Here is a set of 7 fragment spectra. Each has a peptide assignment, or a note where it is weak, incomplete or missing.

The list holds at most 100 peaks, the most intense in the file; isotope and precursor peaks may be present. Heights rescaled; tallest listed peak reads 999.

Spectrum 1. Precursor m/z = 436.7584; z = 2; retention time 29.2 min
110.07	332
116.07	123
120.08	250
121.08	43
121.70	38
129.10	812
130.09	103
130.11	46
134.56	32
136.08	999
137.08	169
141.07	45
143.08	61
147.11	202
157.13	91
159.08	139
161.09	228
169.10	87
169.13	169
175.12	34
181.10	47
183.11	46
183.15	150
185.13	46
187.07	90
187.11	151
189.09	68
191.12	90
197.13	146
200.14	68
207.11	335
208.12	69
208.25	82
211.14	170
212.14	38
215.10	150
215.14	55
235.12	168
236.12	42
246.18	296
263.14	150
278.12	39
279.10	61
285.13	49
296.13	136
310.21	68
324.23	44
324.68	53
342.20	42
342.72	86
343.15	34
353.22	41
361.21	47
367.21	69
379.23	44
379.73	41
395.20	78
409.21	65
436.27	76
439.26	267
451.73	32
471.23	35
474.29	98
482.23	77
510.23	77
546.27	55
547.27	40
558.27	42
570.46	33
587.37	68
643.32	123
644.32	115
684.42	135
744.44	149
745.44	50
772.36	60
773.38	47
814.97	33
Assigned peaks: 147.11: y1+, 246.18: y2+, 361.21: y3+, 474.29: y4+, 587.37: y5+, 684.42: y6+, 342.72: y6++, 189.09: b2+, 129.10: y1-H2O+, 130.09: y1-NH3+, 161.09: a2+, 130.11: y1-H2O+ isotope
Assignment: TSPLLDVK
Estimated probability: 95%
Formula: C39H69N9O13

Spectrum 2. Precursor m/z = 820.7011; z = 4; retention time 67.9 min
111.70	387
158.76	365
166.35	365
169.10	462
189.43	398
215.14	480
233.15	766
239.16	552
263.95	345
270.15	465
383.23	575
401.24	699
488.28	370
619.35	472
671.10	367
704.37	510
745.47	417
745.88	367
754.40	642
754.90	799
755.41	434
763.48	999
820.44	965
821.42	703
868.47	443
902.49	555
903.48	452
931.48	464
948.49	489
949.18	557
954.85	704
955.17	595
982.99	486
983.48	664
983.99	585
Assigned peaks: nothing assigned
Assignment: no peptide assigned

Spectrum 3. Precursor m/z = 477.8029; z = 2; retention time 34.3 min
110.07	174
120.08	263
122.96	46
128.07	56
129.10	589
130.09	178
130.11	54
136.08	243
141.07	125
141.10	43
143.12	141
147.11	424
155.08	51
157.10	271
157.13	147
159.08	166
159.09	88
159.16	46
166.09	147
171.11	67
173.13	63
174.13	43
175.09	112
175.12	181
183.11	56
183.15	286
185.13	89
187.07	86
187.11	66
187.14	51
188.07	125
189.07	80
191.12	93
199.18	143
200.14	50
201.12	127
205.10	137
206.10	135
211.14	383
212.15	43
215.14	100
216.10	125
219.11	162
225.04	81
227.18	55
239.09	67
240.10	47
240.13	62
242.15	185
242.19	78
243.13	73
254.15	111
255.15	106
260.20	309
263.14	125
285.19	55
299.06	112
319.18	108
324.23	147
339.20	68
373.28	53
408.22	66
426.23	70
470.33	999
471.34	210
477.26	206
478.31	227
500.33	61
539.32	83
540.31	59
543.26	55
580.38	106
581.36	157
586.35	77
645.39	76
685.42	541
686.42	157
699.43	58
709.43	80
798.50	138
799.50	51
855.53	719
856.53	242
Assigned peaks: 147.11: y1+, 260.20: y2+, 373.28: y3+, 470.33: y4+, 685.42: y6+, 798.50: y7+, 855.53: y8+, 157.10: b2+, 130.09: y1-NH3+, 581.36: y5-NH3+, 339.20: b4-H2O+, 129.10: a2+, 242.19: a3+, 143.12: internal GL-CO, 171.11: internal GL, 173.13: internal LS-CO, 183.11: internal LS-H2O, 183.15: internal PL-CO, 199.18: internal LL-CO, 201.12: internal LS, 211.14: internal PL, 216.10: internal SQ, 227.18: internal LL, 324.23: internal PLL, 426.23: internal LSQP, 130.11: a2+ isotope, 212.15: internal PL isotope, 471.34: y4+ isotope, 686.42: y6+ isotope, 799.50: y7+ isotope, 856.53: y8+ isotope
Assignment: VGLSQPLLK
Estimated probability: 99%
Formula: C44H79N11O12

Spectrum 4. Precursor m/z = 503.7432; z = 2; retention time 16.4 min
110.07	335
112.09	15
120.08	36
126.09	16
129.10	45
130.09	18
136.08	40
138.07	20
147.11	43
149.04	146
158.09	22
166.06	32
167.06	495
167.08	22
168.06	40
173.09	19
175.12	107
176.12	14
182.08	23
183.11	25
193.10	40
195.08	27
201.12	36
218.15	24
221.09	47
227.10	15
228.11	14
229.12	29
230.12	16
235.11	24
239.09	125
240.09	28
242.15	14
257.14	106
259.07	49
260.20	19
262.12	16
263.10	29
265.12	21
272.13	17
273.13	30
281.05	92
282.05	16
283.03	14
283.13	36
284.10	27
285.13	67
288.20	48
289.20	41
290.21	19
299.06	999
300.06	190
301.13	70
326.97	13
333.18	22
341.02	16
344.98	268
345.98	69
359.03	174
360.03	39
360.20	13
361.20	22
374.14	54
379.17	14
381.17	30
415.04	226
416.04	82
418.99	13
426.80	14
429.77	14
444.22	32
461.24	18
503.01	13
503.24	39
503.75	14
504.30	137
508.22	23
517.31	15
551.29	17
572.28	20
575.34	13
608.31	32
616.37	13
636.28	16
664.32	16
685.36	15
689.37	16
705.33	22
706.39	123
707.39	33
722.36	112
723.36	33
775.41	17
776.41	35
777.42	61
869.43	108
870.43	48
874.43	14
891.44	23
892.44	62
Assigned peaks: 175.12: y1+, 360.20: y3+, 461.24: y4+, 608.31: y5+, 722.36: y6+, 869.43: y7+, 285.13: b2+, 158.09: y1-NH3+, 272.13: y2-NH3+, 444.22: y4-NH3+, 705.33: y6-NH3+, 381.17: b3-H2O+, 257.14: a2+, 503.75: p++, 110.07: imm(H), 112.09: imm(R-NH3), 120.08: imm(F), 176.12: y1+ isotope, 723.36: y6+ isotope, 870.43: y7+ isotope
Assignment: HFNFTANR
Estimated probability: 90%
Formula: C45H63N15O12

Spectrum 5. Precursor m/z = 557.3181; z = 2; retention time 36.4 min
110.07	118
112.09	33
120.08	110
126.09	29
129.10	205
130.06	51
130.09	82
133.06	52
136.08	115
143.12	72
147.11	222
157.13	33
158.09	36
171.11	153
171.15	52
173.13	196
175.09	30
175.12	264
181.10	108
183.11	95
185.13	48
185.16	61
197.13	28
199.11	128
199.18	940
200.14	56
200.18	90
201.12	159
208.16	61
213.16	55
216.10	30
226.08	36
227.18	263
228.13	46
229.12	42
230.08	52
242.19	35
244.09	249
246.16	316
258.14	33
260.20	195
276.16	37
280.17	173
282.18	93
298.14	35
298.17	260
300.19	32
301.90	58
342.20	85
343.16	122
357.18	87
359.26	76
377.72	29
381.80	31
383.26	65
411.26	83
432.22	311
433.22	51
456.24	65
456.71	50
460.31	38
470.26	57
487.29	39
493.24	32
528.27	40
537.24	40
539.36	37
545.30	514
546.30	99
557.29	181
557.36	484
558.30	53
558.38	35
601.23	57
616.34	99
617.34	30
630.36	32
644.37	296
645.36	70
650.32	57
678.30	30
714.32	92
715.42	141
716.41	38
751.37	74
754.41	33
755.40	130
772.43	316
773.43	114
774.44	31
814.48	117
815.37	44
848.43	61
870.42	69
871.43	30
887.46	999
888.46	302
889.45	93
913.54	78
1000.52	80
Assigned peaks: 175.12: y1+, 246.16: y2+, 487.29: y5+, 715.42: y7+, 772.43: y8+, 887.46: y9+, 1000.52: y10+, 227.18: b2+, 342.20: b3+, 755.40: b8+, 158.09: y1-NH3+, 754.41: y8-H2O+, 377.72: y8-H2O++, 870.42: y9-NH3+, 199.18: a2+, 244.09: internal DGA, 343.16: internal GLDG, 357.18: internal LDGA, 112.09: imm(R-NH3), 200.18: a2+ isotope, 773.43: y8+ isotope, 774.44: y8+ 2nd isotope, 871.43: y9-NH3+ isotope, 888.46: y9+ isotope, 889.45: y9+ 2nd isotope
Assignment: LLDGLDGALAR
Estimated probability: 98%
Formula: C48H84N14O16

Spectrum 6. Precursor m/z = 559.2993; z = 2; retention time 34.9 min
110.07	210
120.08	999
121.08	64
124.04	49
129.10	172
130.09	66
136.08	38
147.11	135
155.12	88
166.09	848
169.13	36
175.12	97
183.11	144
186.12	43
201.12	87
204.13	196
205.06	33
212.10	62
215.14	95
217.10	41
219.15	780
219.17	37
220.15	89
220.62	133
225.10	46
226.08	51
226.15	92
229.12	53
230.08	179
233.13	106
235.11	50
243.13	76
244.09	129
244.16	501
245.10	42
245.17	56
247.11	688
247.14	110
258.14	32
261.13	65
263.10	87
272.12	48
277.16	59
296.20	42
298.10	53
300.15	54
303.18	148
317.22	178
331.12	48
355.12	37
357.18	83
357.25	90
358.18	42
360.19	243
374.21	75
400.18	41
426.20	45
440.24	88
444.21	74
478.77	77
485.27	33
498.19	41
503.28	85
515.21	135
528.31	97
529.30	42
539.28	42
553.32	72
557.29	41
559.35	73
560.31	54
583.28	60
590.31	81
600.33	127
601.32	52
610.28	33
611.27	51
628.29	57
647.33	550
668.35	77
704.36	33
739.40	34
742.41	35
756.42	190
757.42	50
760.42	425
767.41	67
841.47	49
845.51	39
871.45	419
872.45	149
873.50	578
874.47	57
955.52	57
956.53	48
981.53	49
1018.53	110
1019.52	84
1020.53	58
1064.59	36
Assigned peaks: nothing assigned
Assignment: no confident match

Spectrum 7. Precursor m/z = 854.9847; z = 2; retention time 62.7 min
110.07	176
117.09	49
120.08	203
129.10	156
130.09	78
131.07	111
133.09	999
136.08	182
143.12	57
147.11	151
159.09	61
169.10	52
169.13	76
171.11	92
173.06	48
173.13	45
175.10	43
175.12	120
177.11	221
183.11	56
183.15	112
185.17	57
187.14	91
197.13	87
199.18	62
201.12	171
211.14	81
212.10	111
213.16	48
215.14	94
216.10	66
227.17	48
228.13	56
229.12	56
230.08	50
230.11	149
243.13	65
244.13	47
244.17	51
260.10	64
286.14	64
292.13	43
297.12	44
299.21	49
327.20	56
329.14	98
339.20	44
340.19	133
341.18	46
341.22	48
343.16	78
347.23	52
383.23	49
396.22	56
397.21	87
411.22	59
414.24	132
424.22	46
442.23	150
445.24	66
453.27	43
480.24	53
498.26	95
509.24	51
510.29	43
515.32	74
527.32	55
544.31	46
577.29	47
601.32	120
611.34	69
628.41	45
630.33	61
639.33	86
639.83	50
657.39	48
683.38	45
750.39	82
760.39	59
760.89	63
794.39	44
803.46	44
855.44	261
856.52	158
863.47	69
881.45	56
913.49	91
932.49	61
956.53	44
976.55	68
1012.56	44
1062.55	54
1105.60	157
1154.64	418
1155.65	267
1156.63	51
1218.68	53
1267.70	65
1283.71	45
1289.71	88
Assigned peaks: 147.11: y1+, 244.17: y2+, 445.24: y4+, 544.31: y5+, 657.39: y6+, 956.53: y9+, 1154.64: y11+, 173.06: b2+, 329.14: b4+, 442.23: b5+, 129.10: y1-H2O+, 130.09: y1-NH3+, 341.18: y3-NH3+, 424.22: b5-H2O+, 244.13: a3+, 1155.65: y11+ isotope
Assignment: DGVGLLPTALDIVSNPK
Estimated probability: 90%
Formula: C76H129N19O25

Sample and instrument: Digestion of the proteins employed trypsin. Fragment spectra were generated by HCD and measured on Q Exactive.